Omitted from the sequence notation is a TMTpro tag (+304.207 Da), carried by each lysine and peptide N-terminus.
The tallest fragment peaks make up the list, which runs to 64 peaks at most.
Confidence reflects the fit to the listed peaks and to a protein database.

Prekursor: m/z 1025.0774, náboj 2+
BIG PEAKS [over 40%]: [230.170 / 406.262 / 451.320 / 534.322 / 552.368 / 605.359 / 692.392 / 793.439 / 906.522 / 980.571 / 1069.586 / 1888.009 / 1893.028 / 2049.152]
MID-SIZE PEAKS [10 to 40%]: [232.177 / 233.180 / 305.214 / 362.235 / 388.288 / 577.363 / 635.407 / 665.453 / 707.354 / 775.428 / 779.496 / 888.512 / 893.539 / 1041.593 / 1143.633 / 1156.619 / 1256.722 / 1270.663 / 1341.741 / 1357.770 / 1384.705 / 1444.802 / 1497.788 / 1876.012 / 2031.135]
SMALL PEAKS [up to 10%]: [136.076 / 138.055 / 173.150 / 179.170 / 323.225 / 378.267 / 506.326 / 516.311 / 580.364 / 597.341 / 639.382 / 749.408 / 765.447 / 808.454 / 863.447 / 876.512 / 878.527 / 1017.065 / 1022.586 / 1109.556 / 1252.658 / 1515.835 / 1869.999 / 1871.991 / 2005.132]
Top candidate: TQASTLYSNNITK - 99%
Backbone bonds with an ion: 12 of 12
From protein: NAD(P) transhydrogenase, mitochondrial (NNT, Q13423)
Precursor neutral mass: 2048.140 Da
Cleavage: one end was not made by the enzyme
Residues whose order the peaks leave open: none
What each peak is: {"451.320": "y(1)", "552.368": "y(2)", "2049.152": "precursor", "906.522": "b(6)", "793.439": "b(5)", "406.262": "b(1)", "692.392": "b(4)", "980.571": "y(6)", "605.359": "b(3)", "534.322": "b(2)", "1069.586": "b(7)", "305.214": "cleaved tag", "1143.633": "y(7)", "1384.705": "b(10)", "888.512": "b(6)-H2O", "775.428": "b(5)-H2O", "779.496": "y(4)", "665.453": "y(3)", "1497.788": "b(11)", "893.539": "y(5)", "1270.663": "b(9)", "1256.722": "y(8)", "1156.619": "b(8)", "1444.802": "y(10)", "1041.593": "a(7)", "577.363": "a(3)", "1357.770": "y(9)", "765.447": "a(5)", "878.527": "a(6)", "516.311": "b(2)-H2O", "378.267": "a(1)", "136.076": "imm Y", "1252.658": "b(9)-H2O", "506.326": "a(2)", "876.512": "y(5)-NH3", "1515.835": "y(11)"}

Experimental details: Taxon: Homo sapiens. Heart tissue reduced/alkylated (TCEP, chloroacetamide), SP3 Lys-C/trypsin digestion, TiO2 then Fe-NTA phosphopeptide enrichment, TMTpro labelling, high-pH reversed-phase fractionation into 12 fractions, nanoLC C18 on Q Exactive HF-X, DDA top15 HCD. enzyme=trypsin. Instrument of acquisition: Q Exactive HF-X. Fragment peaks have been charge-reduced to 1+ wherever their charge could be determined.